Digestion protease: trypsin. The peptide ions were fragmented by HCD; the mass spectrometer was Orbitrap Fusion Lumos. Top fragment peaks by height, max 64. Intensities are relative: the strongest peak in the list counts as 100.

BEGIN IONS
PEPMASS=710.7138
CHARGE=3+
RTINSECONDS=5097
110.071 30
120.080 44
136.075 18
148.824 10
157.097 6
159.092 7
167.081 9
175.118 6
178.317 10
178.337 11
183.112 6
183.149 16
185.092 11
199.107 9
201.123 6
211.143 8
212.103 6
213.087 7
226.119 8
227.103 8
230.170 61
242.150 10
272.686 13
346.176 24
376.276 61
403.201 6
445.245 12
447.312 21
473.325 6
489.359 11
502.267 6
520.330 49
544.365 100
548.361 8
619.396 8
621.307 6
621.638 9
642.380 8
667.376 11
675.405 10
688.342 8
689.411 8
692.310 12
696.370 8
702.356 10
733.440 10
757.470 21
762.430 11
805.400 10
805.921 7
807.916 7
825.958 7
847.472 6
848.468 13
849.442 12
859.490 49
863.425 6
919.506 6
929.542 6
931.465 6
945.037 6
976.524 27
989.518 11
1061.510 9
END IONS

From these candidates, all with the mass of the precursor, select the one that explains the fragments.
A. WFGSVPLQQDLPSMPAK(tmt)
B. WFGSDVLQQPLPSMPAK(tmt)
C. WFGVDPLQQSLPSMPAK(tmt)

Choice B (WFGSDVLQQPLPSMPAK(tmt)). How many b and y ions does each candidate match? 7 for A, 9 for B and 7 for C.

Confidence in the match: very high, 99%
Ion assignments:
120.080	immonium F
159.092	immonium W
230.170	whole tag
272.686	y3^2+
376.276	y1
447.312	y2
544.365	y3
675.405	y4
692.310	b6
762.430	y5
859.490	y6
1061.510	b9